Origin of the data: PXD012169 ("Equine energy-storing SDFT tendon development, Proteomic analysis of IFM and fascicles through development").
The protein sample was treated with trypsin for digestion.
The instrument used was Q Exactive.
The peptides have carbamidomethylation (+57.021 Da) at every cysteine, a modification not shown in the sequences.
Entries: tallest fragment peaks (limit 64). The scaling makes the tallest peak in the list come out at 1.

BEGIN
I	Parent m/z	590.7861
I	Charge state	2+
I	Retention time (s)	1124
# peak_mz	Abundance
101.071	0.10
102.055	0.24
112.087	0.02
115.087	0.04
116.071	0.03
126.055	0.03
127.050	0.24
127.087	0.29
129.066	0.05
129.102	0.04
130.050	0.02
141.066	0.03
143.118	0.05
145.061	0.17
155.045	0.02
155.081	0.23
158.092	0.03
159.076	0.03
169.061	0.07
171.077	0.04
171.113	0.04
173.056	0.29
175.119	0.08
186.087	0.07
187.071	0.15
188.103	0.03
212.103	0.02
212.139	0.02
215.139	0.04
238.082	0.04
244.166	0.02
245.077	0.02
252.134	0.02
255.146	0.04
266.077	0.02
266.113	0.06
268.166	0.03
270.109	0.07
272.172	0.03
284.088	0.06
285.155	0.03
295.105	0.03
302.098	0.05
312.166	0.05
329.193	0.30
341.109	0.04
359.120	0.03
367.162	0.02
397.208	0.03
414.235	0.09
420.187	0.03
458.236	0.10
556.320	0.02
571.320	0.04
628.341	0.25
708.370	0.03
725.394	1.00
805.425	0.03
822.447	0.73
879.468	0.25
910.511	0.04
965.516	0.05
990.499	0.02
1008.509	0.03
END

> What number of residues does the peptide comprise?
Its length is 12 residues.

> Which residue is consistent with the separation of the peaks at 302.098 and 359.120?
The step is 57.022; glycine (G) has residue mass 57.021 and matches it.

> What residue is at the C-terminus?
Arginine, i.e. R.

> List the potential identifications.
GDEGPPGLEGPR
Confidence: confident

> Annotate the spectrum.
Imm-E (102.055) | Imm-R-NH3 (112.087) | GP-CO internal (127.087) | GL-CO internal (143.118) | a2 (145.061) | b2-H2O (155.045) | GP internal (155.081) | y1-NH3 (158.092) | EG-CO internal (159.076) | EG-H2O internal (169.061) | GL internal (171.113) | b2 (173.056) | y1 (175.119) | EG internal (187.071) | DE internal (245.077) | GPP internal (252.134) | y2-NH3 (255.146) | PGL internal (268.166) | y2 (272.172) | b3-H2O (284.088) | b3 (302.098) | y3-NH3 (312.166) | y3 (329.193) | b4-H2O (341.109) | b4 (359.120) | PGLE internal (397.208) | y4 (458.236) | y5 (571.320) | y6 (628.341) | y7-NH3 (708.370) | y7 (725.394) | y8-NH3 (805.425) | y8 (822.447) | y9 (879.468) | y10-H2O (990.499) | y10 (1008.509)

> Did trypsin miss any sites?
Zero missed sites.